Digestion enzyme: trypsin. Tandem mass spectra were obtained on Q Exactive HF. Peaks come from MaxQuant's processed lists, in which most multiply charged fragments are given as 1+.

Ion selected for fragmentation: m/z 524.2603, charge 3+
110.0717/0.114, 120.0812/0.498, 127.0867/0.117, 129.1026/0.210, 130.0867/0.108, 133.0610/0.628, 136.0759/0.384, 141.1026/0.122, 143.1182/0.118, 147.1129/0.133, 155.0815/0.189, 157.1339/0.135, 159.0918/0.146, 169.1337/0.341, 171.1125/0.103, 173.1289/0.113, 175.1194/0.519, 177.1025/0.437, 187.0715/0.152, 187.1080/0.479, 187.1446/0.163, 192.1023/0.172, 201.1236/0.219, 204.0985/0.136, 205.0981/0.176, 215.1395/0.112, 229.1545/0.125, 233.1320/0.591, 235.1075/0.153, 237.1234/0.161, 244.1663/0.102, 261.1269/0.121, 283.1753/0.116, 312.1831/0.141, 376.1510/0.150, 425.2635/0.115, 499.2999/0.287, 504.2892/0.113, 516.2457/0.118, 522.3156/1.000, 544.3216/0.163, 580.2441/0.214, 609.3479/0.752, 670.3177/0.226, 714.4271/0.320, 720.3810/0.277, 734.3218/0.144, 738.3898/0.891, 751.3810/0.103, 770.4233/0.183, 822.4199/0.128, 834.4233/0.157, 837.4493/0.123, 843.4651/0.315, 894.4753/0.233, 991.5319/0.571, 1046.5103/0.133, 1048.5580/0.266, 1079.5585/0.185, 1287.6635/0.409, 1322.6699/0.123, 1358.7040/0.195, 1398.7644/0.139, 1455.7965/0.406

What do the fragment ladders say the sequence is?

The precursor m/z of 524.2603 at charge 3+ translates to a neutral mass of 1569.759 Da.

y series, reading in from the C-terminus, initial value water plus a proton (19.018):
y1 175.1194: +156.1016 = R
y2 312.1831: +137.0637 = H
y3 425.2635: +113.0804 = L/I
y4 522.3156: +97.0521 = P
y5 609.3479: +87.0323 = S
y6 738.3898: +129.0419 = E
y7 837.4493: +99.0595 = V
y8 894.4753: +57.0260 = G
y9 991.5319: +97.0566 = P
y10 1048.5580: +57.0261 = G
Gap from the last y ion to MH+: 522.21 = unidentified residues

b fragments, read from the N-terminus, starting with one proton (1.007):
b2 261.1269: +260.1196 = maybe L/I + M(+15.99), or P + Y; order not shown
b3 376.1510: +115.0241 = D
b5 580.2441: +204.0931 = maybe F + G; order not shown
b7 734.3218: +154.0777 = maybe G + P; order not shown

Between the cleavages of b 376.1510 and y 1048.5580, by the precursor mass: 147.06 = F

Result: {260.1196}DFGPGVESPLHR, incomplete where a mass is shown. L is written for L/I.

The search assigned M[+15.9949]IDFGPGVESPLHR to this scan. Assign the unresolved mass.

260.1196 = M[+15.9949]I (calculated 260.119)
Peptide mass: 1569.761 Da (calculated).

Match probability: 99%
Peak annotations: {"y1": 175.12, "y2": 312.18, "y3": 425.26, "y4": 522.32, "y5": 609.35, "y6": 738.39, "y7": 837.45, "y8": 894.48, "y9": 991.53, "y10": 1048.56, "b2": 261.13, "b3": 376.15, "b5": 580.24, "b7": 734.32, "y6-H2O": 720.38, "b5-CH4SO": 516.25, "b7-CH4SO": 670.32, "a2": 233.13, "int. GP-CO": 127.09, "int. GP": 155.08, "int. FG-CO": 177.10, "int. FG": 205.10, "imm H": 110.07, "imm F": 120.08}